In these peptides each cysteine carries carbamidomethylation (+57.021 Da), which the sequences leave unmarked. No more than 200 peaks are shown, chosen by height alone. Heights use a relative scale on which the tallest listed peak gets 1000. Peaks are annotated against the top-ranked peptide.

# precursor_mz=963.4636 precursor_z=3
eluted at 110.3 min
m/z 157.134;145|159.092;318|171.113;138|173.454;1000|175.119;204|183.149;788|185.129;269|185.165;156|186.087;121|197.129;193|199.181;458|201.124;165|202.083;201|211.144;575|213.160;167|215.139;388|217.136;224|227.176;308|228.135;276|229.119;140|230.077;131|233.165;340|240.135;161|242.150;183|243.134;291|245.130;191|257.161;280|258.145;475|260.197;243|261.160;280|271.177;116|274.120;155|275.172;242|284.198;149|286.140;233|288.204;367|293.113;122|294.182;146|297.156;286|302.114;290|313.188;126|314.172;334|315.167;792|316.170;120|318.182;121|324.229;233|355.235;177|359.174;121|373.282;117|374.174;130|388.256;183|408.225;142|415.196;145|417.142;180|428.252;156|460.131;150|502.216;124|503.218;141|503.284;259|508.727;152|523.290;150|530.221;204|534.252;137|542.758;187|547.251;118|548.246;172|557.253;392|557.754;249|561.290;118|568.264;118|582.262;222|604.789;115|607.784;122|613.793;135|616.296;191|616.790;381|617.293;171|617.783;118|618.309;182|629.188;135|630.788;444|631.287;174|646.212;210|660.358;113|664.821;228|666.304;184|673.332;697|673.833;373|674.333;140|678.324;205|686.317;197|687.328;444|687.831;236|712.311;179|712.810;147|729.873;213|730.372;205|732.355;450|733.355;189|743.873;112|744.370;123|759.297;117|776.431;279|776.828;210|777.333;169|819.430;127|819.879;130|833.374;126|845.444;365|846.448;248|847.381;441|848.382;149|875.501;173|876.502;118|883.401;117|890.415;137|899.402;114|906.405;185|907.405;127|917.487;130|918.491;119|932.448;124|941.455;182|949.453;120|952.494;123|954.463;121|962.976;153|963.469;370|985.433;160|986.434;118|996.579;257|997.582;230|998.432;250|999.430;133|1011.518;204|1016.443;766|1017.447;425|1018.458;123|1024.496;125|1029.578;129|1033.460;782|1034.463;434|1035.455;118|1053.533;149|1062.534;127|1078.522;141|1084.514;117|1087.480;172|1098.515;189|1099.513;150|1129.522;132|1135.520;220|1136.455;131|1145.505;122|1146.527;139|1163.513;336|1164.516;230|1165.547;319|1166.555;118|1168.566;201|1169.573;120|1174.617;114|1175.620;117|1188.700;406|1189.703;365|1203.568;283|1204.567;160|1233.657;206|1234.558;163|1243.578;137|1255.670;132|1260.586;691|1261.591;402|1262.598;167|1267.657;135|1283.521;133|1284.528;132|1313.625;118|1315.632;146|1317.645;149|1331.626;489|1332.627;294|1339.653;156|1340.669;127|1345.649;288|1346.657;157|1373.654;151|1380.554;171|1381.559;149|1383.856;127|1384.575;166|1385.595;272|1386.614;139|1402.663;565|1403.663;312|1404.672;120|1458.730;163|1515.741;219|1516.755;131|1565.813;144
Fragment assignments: 1033.460 = y8; 1016.443 = b8; 1402.663 = y13; 1331.626 = y12; 258.145 = y2-NH3; 732.355 = y6; 630.788 = b10 2+; 687.328 = b11 2+; 847.381 = y7; 1034.463 = y8 isotope; 1017.447 = b8 isotope; 963.469 = p 3+; 1163.513 = b9; 159.092 = Imm-W; 1403.663 = y13 isotope; 1332.627 = y12 isotope; 1345.649 = a11; 1203.568 = y10; 257.161 = y2-H2O; 228.135 = int(GGI); 503.284 = y4; 998.432 = b8-H2O; 275.172 = y2; 687.831 = b11 2+ isotope; 324.229 = int(PII); 1164.516 = b9 isotope; 582.262 = b9 2+; 1135.520 = a9; 1515.741 = y14; 678.324 = b11-H2O 2+; 530.221 = b4; 733.355 = y6 isotope; 388.256 = y3; 618.309 = y5; 631.287 = b10 2+ isotope; 1204.567 = y10 isotope; 1346.657 = a11 isotope; 508.727 = b8 2+; 1373.654 = b11; 460.131 = int(DNDD); 848.382 = y7 isotope; 415.196 = b3; 999.430 = b8-H2O isotope; 1129.522 = y9-NH3; 1516.755 = y14 isotope; 313.188 = int(IAAG); 744.370 = b12 2+ isotope; 1018.458 = b8 2nd isotope; 1145.505 = b9-H2O; 186.087 = int(AGG); 1404.672 = y13 2nd isotope; 1313.625 = y12-H2O; 883.401 = b7-H2O; 743.873 = b12 2+
Interpretation: EERDKWGDFPIIAAGGIWDNDDIQK (0.99)
PTMs: none | Chemical formula: C129H190N34O42 | Error: -3.0 ppm | Explained intensity: 32% | Source protein: Oxidoreductase, 2-nitropropane dioxygenase family protein (HMPREF0397_0307, D5RAS2) | Location: 204-228 | Measured neutral mass: 2887.369 Da

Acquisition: Material from Fusobacterium nucleatum subsp. nucleatum ATCC 23726 was analysed. The protease used was trypsin. Measured on Orbitrap Fusion (HCD).